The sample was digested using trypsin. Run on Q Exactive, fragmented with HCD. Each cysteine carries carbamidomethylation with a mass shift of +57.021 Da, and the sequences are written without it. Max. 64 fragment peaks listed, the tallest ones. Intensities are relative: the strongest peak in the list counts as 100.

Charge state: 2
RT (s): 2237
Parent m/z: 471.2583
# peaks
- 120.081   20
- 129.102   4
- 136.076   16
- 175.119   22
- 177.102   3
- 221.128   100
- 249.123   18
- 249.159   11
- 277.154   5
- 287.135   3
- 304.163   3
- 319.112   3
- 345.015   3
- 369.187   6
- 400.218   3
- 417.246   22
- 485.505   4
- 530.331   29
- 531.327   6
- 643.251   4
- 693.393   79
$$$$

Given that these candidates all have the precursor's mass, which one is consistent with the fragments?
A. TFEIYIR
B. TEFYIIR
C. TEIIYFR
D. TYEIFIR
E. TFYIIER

Option E: TFYIIER. Matching the b and y ions to the spectrum gives 3 for A, 1 for B, 1 for C, 1 for D and 6 for E.

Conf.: 0.99
Fragment matches:
mz,ion
175.119,y1
304.163,y2
417.246,y3
530.331,y4
693.393,y5
249.123,b2
287.135,y2-NH3
400.218,y3-NH3
221.128,a2
249.159,int YI-CO
277.154,int YI
120.081,immonium F
136.076,immonium Y